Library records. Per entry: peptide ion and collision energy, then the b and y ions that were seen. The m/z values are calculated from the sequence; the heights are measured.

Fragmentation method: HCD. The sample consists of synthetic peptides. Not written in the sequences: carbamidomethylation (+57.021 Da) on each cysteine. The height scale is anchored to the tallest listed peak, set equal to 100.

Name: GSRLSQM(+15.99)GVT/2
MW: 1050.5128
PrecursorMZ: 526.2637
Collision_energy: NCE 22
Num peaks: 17
120.066 12 y1
219.134 3 y2
276.155 1 y3
301.162 3 b3
388.690 5 b7^2+
414.246 3 b4
417.200 37 b8^2+
423.191 3 y4
466.735 100 b9^2+
501.278 3 b5
551.249 2 y5
629.337 9 b6
638.281 1 y6
751.365 1 y7
776.372 14 b7
833.393 28 b8
932.462 18 b9

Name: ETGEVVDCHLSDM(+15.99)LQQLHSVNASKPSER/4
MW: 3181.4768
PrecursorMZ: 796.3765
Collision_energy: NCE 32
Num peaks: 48
175.119 22 y1
231.098 25 b2
244.627 9 y4^2+
288.119 19 b3
391.194 4 y3
404.542 4 y11^3+
417.162 16 b4
442.237 4 y12^3+
444.730 4 y8^2+
488.246 100 y4
516.230 6 b5
537.781 13 y10^2+
565.304 5 y15^3+
606.310 59 y11^2+
614.316 4 y16^3+
615.298 1 b6
616.341 14 y5
652.658 2 y17^3+
662.852 24 y12^2+
703.373 24 y6
719.364 7 y19^3+
726.881 15 y13^2+
765.050 24 y20^3+
774.410 16 y7
790.911 18 y14^2+
818.393 34 y21^3+
847.453 15 y15^2+
856.736 58 y22^3+
888.453 40 y8
889.759 81 y23^3+
920.970 16 y16^2+
922.781 52 y24^3+
965.796 7 y25^3+
978.484 14 y17^2+
984.803 45 y26^3+
987.522 22 y9
1018.485 8 y27^3+
1022.000 45 y18^2+
1074.554 47 y10
1078.542 26 y19^2+
1098.488 2 b19^2+
1147.071 8 y20^2+
1211.613 31 y11
1227.087 2 y21^2+
1284.600 7 y22^2+
1324.697 7 y12
1334.134 4 y23^2+
1452.755 4 y13

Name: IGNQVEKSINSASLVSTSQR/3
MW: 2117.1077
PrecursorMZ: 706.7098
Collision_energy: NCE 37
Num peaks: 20
171.113 21 b2
175.119 18 y1
285.156 11 b3
303.178 2 y2
390.210 5 y3
413.214 12 b4
491.257 20 y4
512.283 5 b5
578.289 100 y5
641.325 9 b6
677.358 72 y6
790.442 25 y7
856.452 4 b8
877.474 57 y8
948.511 13 y9
969.536 4 b9
1035.543 15 y10
1149.586 16 y11
1262.670 5 y12
1349.702 4 y13

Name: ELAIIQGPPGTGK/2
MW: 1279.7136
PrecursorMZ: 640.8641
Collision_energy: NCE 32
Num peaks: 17
147.113 6 y1
204.134 6 y2
243.134 48 b2
305.182 3 y3
314.171 66 b3
362.203 5 y4
371.198 3 y8^2+
427.255 22 b4
427.740 4 y9^2+
459.256 12 y5
484.282 3 y10^2+
556.309 54 y6
613.330 100 y7
741.389 31 y8
854.473 69 y9
967.557 19 y10
1038.594 21 y11

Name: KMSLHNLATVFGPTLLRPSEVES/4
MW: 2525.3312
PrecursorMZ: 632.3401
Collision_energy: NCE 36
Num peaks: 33
106.050 100 y1
235.092 14 y2
260.143 2 b2
299.163 6 b5^2+
334.161 2 y3
347.175 2 b3
356.184 21 b6^2+
412.726 15 b7^2+
448.245 33 b8^2+
460.259 4 b4
498.768 48 b9^2+
548.303 32 b10^2+
597.318 11 b5
614.333 7 y11^2+
621.837 13 b11^2+
627.357 5 b17^3+
647.288 4 y6
650.348 18 b12^2+
711.361 6 b6
727.395 2 y20^3+
749.398 3 b14^2+
803.389 8 y7
824.445 6 b7
895.482 16 b8
916.473 7 y8
940.532 3 b17^2+
996.530 9 b9
1029.557 3 y9
1032.575 2 b19^2+
1095.598 14 b10
1097.096 10 b20^2+
1242.666 4 b11
1299.688 5 b12

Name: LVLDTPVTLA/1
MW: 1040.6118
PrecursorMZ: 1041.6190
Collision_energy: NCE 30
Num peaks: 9
213.160 48 b2
304.187 30 y3
326.244 14 b3
441.271 21 b4
500.308 100 y5
542.318 39 b5
601.356 17 y6
639.371 20 b6
738.440 16 b7

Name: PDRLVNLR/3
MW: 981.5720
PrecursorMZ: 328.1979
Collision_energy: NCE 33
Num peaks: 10
175.119 90 y1
185.098 16 b3^2+
213.087 8 b2
288.203 22 y2
369.188 40 b3
385.753 52 y6^2+
443.267 100 y7^2+
482.272 10 b4
614.398 35 y5
695.383 3 b6